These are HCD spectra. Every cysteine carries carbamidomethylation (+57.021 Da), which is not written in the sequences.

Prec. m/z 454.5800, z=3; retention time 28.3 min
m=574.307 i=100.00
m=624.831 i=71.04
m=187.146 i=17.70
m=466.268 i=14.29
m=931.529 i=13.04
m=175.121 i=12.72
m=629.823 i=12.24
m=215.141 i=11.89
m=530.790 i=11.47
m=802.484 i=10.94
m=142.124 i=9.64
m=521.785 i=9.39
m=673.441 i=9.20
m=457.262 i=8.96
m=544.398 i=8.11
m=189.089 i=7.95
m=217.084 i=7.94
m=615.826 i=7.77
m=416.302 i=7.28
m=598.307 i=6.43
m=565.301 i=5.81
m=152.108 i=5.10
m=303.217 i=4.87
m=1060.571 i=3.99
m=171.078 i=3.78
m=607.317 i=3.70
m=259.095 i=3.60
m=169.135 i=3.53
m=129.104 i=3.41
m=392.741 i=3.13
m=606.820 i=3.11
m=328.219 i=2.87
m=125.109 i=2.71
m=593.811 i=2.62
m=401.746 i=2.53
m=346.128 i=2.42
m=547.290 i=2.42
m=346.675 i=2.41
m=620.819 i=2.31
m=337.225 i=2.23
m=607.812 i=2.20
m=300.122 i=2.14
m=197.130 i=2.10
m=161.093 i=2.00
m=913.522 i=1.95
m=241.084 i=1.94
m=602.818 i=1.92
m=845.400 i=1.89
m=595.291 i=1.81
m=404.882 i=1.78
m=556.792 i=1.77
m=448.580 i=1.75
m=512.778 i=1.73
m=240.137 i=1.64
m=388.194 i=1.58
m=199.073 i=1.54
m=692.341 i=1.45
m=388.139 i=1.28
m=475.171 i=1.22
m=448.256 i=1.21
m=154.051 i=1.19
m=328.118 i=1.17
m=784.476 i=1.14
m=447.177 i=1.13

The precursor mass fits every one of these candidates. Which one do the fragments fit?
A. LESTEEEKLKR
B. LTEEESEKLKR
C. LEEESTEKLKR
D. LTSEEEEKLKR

D, i.e. LTSEEEEKLKR. Series b and y, matched ions: 12 for A, 10 for B, 8 for C and 15 for D.

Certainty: 90%
Labelled peaks: 161.093 (internal-TS-CO), 171.078 (internal-TS-H2O), 175.121 (y1), 187.146 (a2), 189.089 (internal-TS), 197.130 (b2-H2O), 199.073 (internal-SE-H2O), 215.141 (b2), 217.084 (internal-SE), 241.084 (internal-EE-H2O), 259.095 (internal-EE), 303.217 (y2), 328.118 (internal-SEE-H2O), 328.219 (y5-H2O 2+), 337.225 (y5 2+), 346.128 (internal-SEE), 388.139 (internal-EEE), 392.741 (y6-H2O 2+), 401.746 (y6 2+), 416.302 (y3), 447.177 (internal-TSEE), 448.580 (parent-H2O 3+), 457.262 (y7-H2O 2+), 466.268 (y7 2+), 475.171 (internal-SEEE), 521.785 (y8-H2O 2+), 530.790 (y8 2+), 544.398 (y4), 565.301 (y9-H2O 2+), 574.307 (y9 2+), 615.826 (y10-H2O 2+), 624.831 (y10 2+), 673.441 (y5), 784.476 (y6-H2O), 802.484 (y6), 913.522 (y7-H2O), 931.529 (y7), 1060.571 (y8)